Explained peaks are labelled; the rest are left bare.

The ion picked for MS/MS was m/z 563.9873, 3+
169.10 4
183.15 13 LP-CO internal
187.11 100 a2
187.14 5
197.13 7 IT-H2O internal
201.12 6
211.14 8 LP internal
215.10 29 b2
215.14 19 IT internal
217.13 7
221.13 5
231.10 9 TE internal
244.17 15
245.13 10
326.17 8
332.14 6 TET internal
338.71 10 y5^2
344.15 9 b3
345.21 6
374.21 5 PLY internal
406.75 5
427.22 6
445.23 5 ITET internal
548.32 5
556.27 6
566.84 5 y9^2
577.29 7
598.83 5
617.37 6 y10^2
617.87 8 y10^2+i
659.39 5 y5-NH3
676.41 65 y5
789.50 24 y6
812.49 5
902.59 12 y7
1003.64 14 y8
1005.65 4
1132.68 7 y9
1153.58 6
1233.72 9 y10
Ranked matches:
  DVEITETLLPLYRK - 0.99
Modifications: none | Molecular formula: C77H128N18O24 | Explained intensity: 76% | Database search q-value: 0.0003 | Source protein: Vitellogenin (RvY_01073-1, A0A1D1UL42) | Species: Ramazzottius varieornatus | Precursor neutral mass: 1688.940 Da | Order taken from the database: D1-V2, P10-K14

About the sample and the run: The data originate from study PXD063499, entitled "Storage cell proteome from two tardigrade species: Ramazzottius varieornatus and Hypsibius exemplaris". Species listed for the study: Ramazzottius varieornatus and Hypsibius exemplaris. Recorded for this sample: material: storage cells; treatment: starved 48 h. Protease: trypsin. Acquisition details: instrument Orbitrap Exploris 480, fragmentation HCD.